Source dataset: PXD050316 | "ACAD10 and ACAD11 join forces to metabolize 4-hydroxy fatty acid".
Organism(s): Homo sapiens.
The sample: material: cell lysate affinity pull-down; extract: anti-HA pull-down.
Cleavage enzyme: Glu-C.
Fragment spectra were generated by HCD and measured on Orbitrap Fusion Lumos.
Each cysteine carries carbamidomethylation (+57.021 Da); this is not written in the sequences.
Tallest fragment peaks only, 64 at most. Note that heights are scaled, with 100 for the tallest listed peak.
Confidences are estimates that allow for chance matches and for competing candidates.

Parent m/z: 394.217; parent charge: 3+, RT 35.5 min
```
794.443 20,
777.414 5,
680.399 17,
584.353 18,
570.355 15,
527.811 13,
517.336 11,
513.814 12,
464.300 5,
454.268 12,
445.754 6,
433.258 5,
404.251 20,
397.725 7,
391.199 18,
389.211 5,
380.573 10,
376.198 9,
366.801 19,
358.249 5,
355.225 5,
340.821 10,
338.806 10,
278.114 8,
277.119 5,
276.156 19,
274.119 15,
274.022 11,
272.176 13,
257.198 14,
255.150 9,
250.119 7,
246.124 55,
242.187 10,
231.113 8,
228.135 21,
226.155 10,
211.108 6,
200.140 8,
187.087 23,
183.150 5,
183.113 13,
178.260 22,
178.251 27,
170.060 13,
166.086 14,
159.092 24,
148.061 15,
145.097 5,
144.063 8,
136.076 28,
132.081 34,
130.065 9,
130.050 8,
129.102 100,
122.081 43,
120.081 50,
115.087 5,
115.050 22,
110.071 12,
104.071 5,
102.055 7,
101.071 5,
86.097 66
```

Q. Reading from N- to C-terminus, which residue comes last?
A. The residue is glutamate (E).

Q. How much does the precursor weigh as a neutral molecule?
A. Neutral mass = 3 × (m/z − 1.00728) = 1179.629 Da.

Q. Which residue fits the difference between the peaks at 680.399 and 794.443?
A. With a residue mass of 114.043, asparagine (N) matches the gap of 114.044.

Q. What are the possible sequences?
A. SWLNYLKKE - almost certain, 99%

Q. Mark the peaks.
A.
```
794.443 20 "y_6+",
777.414 5 "y_6-NH3+",
680.399 17 "y_5+",
584.353 18 "none",
570.355 15 "none",
527.811 13 "none",
517.336 11 "y_4+",
513.814 12 "none",
464.300 5 "none",
454.268 12 "y_7++",
445.754 6 "y_7-NH3++",
433.258 5 "none",
404.251 20 "y_3+",
397.725 7 "y_6++",
391.199 18 "internal LNY",
389.211 5 "y_6-NH3++",
380.573 10 "none",
376.198 9 "none",
366.801 19 "none",
358.249 5 "none",
355.225 5 "none",
340.821 10 "none",
338.806 10 "none",
278.114 8 "none",
277.119 5 "none",
276.156 19 "y_2+",
274.119 15 "b_2+",
274.022 11 "none",
272.176 13 "none",
257.198 14 "none",
255.150 9 "none",
250.119 7 "none",
246.124 55 "a_2+",
242.187 10 "none",
231.113 8 "none",
228.135 21 "none",
226.155 10 "none",
211.108 6 "none",
200.140 8 "none",
187.087 23 "none",
183.150 5 "none",
183.113 13 "none",
178.260 22 "none",
178.251 27 "none",
170.060 13 "none",
166.086 14 "none",
159.092 24 "W immonium",
148.061 15 "y_1+",
145.097 5 "none",
144.063 8 "none",
136.076 28 "Y immonium",
132.081 34 "none",
130.065 9 "none",
130.050 8 "y_1-H2O+",
129.102 100 "none",
122.081 43 "none",
120.081 50 "none",
115.087 5 "none",
115.050 22 "none",
110.071 12 "none",
104.071 5 "none",
102.055 7 "E immonium",
101.071 5 "none",
86.097 66 "L/I immonium"
```

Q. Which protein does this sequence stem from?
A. Guanine nucleotide-binding protein-like 3 (GNL3, Q9BVP2), residues 190 to 198.